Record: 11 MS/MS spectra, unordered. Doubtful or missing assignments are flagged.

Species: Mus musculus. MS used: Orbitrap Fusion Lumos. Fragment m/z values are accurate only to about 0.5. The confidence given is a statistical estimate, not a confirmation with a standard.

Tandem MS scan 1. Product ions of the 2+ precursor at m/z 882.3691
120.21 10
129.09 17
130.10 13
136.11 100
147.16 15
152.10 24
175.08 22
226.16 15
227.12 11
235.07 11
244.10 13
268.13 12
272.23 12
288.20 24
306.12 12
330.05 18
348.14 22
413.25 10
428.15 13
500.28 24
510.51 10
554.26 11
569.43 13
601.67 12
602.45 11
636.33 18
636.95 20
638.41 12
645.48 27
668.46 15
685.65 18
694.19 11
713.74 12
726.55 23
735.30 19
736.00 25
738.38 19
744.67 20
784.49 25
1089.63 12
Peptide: T[Phospho]PSIS[Phospho]PVRVS[Phospho]PNNR
Confidence in the match: 0.45
Not ruled out: T[Phospho]PS[Phospho]ISPVRVS[Phospho]PNNR - 0.40; TPS[Phospho]IS[Phospho]PVRVS[Phospho]PNNR - 0.10
Measured neutral mass: 1762.724 Da
Assigned peaks, assuming the first: 175.08 (y1), 500.28 (y4), 272.23 (y2-NH3), 136.11 (y2-H2O²⁺), 569.43 (y5-H3PO4), 668.46 (y6-H3PO4), 268.13 (b3-H3PO4), 348.14 (b3-H2O)

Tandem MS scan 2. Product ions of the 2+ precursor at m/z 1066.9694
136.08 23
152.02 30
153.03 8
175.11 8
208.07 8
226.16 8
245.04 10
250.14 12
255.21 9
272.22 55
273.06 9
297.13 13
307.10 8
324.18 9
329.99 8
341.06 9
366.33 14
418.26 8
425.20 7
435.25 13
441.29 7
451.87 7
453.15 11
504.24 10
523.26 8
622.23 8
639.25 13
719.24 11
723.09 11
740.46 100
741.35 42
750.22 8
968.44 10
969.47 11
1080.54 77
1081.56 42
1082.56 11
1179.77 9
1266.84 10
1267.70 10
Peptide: none found
Measured neutral mass: 2131.924 Da

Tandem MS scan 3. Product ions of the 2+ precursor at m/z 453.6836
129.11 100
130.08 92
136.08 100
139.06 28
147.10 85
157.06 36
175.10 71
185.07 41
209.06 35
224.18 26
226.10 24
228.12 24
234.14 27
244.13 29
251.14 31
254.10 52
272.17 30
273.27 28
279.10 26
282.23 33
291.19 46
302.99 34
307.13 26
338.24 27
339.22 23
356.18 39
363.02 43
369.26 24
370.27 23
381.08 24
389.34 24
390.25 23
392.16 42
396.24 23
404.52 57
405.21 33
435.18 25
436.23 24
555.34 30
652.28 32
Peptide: S[Phospho]PSYTGSK
Confidence in the match: 0.95
Chemical formula: C35H56N9O17P; Theoretical neutral mass: 905.3532 Da; Bonds covered: 5 of 7; Measured neutral mass: 905.353 Da
Assigned peaks: 147.10 (y1), 234.14 (y2), 291.19 (y3), 392.16 (y4), 555.34 (y5), 129.11 (y1-H2O), 254.10 (b3-H3PO4), 404.52 (precursor-H3PO4²⁺), 136.08 (imm Y)

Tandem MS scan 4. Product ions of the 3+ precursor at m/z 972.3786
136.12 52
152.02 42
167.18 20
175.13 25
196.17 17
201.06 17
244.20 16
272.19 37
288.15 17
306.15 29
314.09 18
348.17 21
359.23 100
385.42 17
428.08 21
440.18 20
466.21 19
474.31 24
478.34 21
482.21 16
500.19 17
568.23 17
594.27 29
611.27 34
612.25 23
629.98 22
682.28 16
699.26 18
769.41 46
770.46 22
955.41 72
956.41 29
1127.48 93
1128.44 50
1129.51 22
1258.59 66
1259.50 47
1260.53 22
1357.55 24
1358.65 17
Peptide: no reliable match
Measured neutral mass: 2914.114 Da

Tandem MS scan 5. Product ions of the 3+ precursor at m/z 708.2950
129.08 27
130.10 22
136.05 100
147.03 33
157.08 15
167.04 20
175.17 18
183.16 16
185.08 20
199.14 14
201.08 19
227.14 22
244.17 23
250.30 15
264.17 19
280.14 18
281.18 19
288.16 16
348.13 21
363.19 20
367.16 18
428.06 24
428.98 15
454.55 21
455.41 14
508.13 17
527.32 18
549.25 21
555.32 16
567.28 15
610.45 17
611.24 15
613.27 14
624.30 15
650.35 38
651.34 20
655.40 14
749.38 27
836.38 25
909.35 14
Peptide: not identified
Measured neutral mass: 2121.863 Da

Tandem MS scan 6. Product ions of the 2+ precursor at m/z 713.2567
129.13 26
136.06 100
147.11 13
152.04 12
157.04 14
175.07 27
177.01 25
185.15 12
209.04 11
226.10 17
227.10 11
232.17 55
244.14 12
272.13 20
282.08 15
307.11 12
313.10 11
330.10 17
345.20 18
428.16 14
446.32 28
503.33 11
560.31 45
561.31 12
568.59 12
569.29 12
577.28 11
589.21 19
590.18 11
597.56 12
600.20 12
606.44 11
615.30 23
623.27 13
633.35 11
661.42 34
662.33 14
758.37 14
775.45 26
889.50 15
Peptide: SS[Phospho]S[Phospho]DNNTNTLGR
Confidence in the match: 0.50
Not ruled out: S[Phospho]SS[Phospho]DNNTNTLGR - 0.35; S[Phospho]S[Phospho]SDNNTNTLGR - 0.10
Measured neutral mass: 1424.499 Da
Assigned peaks, assuming the first: 175.07 (y1), 232.17 (y2), 345.20 (y3), 446.32 (y4), 560.31 (y5), 661.42 (y6), 775.45 (y7), 889.50 (y8), 758.37 (y7-NH3), 157.04 (b2-H3PO4), 561.31 (y5 13C), 662.33 (y6 13C)

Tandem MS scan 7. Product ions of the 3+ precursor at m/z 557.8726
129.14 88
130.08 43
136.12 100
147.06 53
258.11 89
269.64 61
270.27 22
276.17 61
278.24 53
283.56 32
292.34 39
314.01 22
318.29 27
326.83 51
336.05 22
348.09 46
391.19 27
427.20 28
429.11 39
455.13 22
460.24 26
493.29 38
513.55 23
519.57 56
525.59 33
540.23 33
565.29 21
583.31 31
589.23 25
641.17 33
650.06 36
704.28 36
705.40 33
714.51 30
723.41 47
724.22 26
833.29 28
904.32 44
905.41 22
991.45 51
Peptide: KDDSHSAEDS[Phospho]EDEK
Confidence in the match: 0.99
Chemical formula: C61H95N18O35P; Theoretical neutral mass: 1670.5945 Da; Bonds covered: 6 of 13; Measured neutral mass: 1670.596 Da
Assigned peaks: 147.06 (y1), 276.17 (y2), 391.19 (y3), 583.31 (b5), 292.34 (b5²⁺), 336.05 (b6²⁺), 493.29 (b9²⁺), 641.17 (b11²⁺), 129.14 (y1-H2O), 589.23 (y5-H3PO4), 704.28 (y6-H3PO4), 833.29 (y7-H3PO4), 565.29 (b5-H2O), 650.06 (b12-H3PO4²⁺), 714.51 (b13-H3PO4²⁺ or y12²⁺), 723.41 (y13-H3PO4²⁺ or b7-H2O), 525.59 (precursor-H3PO4³⁺)

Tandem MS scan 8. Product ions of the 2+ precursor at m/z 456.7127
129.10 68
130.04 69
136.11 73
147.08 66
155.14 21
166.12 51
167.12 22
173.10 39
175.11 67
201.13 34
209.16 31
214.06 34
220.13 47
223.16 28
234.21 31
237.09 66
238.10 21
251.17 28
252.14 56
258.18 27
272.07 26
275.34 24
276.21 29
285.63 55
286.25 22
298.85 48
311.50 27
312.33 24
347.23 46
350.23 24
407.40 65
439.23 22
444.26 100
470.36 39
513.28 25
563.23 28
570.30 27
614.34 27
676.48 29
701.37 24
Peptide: LSTS[Phospho]PATR
Confidence in the match: 0.85
Not ruled out: LST[Phospho]SPATR - 0.05; LS[Phospho]TSPATR - 0.05
Chemical formula: C34H62N11O16P; Theoretical neutral mass: 911.4114 Da; Bonds covered: 5 of 7; Measured neutral mass: 911.411 Da
Assigned peaks, assuming the first: 175.11 (y1), 276.21 (y2), 347.23 (y3), 444.26 (y4), 201.13 (b2), 258.18 (y2-H2O), 513.28 (y5-H3PO4), 614.34 (y6-H3PO4), 701.37 (y7-H3PO4), 173.10 (a2), 407.40 (precursor-H3PO4²⁺)

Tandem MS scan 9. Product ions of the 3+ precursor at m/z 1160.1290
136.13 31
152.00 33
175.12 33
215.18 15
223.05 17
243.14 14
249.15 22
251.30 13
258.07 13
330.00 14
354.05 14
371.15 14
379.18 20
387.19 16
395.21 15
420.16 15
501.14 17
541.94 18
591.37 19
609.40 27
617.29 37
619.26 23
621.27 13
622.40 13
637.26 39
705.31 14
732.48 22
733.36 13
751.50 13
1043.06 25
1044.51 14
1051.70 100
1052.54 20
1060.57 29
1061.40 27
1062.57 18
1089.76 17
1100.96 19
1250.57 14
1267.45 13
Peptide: unassigned
Measured neutral mass: 3477.365 Da

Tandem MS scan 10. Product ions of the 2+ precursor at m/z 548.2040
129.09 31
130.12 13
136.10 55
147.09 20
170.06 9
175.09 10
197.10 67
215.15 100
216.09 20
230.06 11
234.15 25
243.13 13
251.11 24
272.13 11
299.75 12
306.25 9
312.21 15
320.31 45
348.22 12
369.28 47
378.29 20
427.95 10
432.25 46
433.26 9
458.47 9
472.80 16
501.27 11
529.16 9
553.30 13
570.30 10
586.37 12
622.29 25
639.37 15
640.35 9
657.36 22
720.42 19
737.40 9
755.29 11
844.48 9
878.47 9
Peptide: EIS[Phospho]SS[Phospho]PTSK
Confidence in the match: 0.75
Not ruled out: EISS[Phospho]S[Phospho]PTSK - 0.20
Measured neutral mass: 1094.393 Da
Assigned peaks, assuming the first: 147.09 (y1), 234.15 (y2), 432.25 (y4), 243.13 (b2), 129.09 (y1-H2O), 501.27 (y5-H3PO4), 755.29 (y7-H3PO4), 378.29 (y7-H3PO4²⁺), 312.21 (b3-H3PO4), 215.15 (a2), 433.26 (y4 13C)

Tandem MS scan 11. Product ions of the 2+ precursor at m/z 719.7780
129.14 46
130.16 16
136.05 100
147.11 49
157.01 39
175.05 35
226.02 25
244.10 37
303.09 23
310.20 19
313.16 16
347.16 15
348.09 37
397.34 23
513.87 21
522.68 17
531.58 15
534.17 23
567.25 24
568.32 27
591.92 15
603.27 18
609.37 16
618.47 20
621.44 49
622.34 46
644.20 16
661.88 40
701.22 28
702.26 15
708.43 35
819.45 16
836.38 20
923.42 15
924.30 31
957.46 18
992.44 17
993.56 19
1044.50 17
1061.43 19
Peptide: SSSSS[Phospho]SQSSHSYK
Confidence in the match: 0.40
Not ruled out: SSS[Phospho]SSSQSSHSYK - 0.25; SSSS[Phospho]SSQSSHSYK - 0.20; SSSSSS[Phospho]QSSHSYK - 0.05
Measured neutral mass: 1437.541 Da
Assigned peaks, assuming the first: 310.20 (y2), 397.34 (y3), 534.17 (y4), 621.44 (y5), 708.43 (y6), 836.38 (y7), 923.42 (y8), 175.05 (b2), 129.14 (y1-H2O), 819.45 (y7-NH3), 992.44 (y9-H3PO4), 157.01 (b2-H2O), 244.10 (b3-H2O), 147.11 (y1 or a2), 603.27 (b6 or y5-H2O), 136.05 (imm Y)